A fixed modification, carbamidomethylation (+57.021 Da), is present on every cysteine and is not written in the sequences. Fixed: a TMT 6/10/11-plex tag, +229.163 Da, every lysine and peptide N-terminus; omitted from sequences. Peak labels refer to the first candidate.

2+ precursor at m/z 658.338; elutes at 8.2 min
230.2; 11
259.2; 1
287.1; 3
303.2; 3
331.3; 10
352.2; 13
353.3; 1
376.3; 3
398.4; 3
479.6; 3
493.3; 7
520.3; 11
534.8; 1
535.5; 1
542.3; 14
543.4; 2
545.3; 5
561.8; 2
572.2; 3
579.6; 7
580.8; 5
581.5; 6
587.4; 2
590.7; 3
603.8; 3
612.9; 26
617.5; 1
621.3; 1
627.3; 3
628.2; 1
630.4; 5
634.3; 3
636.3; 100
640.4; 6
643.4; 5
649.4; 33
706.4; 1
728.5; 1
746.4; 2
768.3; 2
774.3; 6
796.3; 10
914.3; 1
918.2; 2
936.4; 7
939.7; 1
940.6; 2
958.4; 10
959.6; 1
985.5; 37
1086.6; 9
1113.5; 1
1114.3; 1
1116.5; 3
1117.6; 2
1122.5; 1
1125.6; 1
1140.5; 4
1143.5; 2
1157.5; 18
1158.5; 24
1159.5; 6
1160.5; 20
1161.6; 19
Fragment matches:
ion	m/z
a1	303.2
b1	331.3
y1	376.3
y7(2+)	493.3
y3	520.3
b4-18	627.3
precursor-18(2+)	649.4
b5	796.3
y7	985.5
Leading candidate: TPCGEGSK plus a sodium ion in place of a proton (+21.982 Da), site not determined (fairly high)
Protein match: Small ribosomal subunit protein uS10 (RPS20, P60866)
Measured neutral mass: 1314.661 Da

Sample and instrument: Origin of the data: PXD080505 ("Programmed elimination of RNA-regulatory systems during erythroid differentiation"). Organisms in this study: Homo sapiens and Mus musculus. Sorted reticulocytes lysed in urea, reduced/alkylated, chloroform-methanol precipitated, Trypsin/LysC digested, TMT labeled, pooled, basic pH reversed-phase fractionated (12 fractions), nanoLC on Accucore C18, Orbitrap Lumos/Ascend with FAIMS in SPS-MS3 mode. Conditions of this sample: material: sorted blood reticulocytes; method: TMT multiplexed, SPS-MS3 with FAIMS; fraction: BPRP fraction 12. Proteins were subjected to digestion with trypsin. Method used for fragmentation: CID. Fragment masses are of low resolution, good to about 0.5 m/z.